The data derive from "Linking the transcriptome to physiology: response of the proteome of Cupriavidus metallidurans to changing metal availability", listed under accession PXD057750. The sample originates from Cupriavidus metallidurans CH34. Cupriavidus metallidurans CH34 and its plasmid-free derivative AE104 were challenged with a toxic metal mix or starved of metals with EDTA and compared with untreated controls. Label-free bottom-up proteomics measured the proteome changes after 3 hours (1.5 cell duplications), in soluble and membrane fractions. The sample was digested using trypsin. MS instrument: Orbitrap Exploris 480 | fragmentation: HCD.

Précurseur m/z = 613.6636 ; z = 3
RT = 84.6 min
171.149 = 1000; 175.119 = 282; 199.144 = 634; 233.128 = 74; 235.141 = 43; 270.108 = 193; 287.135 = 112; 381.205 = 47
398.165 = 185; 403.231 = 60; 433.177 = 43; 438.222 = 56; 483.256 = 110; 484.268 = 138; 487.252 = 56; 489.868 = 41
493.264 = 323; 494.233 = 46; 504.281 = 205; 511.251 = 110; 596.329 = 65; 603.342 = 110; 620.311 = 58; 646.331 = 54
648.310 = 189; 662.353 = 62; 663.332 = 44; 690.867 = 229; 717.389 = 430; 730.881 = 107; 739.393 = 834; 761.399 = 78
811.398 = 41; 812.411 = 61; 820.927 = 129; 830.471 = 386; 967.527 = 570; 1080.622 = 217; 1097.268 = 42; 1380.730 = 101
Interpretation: VVYPGDQLHLNVTVER
Certainty: 0.99
Next best: n/a
PTMs: none
Calculated monoisotopic mass: 1837.9686 Da
Bonds covered: 12 of 15
Source protein: 3-hydroxyacyl-[acyl-carrier-protein] dehydratase FabZ (fabZ, Q1LNE7)
Organism: Cupriavidus metallidurans
Observed mass: 1837.969 Da
Order not fixed by the main ion series: D6-Q7, V14-E15
Marked peaks:
171.149 = 1000 <a2>; 175.119 = 282 <y1>; 199.144 = 634 <b2>; 233.128 = 74 <?>; 235.141 = 43 <?>; 270.108 = 193 <int PGD>; 287.135 = 112 <y2-NH3>; 381.205 = 47 <?>
398.165 = 185 <int PGDQ>; 403.231 = 60 <y3>; 433.177 = 43 <?>; 438.222 = 56 <?>; 483.256 = 110 <?>; 484.268 = 138 <y8++>; 487.252 = 56 <y4-NH3>; 489.868 = 41 <?>
493.264 = 323 <y13+++>; 494.233 = 46 <int DQLH>; 504.281 = 205 <y4>; 511.251 = 110 <int PGDQL>; 596.329 = 65 <y10-NH3++>; 603.342 = 110 <y5>; 620.311 = 58 <?>; 646.331 = 54 <?>
648.310 = 189 <int PGDQLH>; 662.353 = 62 <y11++>; 663.332 = 44 <?>; 690.867 = 229 <y12++>; 717.389 = 430 <y6>; 730.881 = 107 <y13-NH3++>; 739.393 = 834 <y13++>; 761.399 = 78 <?>
811.398 = 41 <?>; 812.411 = 61 <y14-NH3++>; 820.927 = 129 <y14++>; 830.471 = 386 <y7>; 967.527 = 570 <y8>; 1080.622 = 217 <y9>; 1097.268 = 42 <?>; 1380.730 = 101 <y12>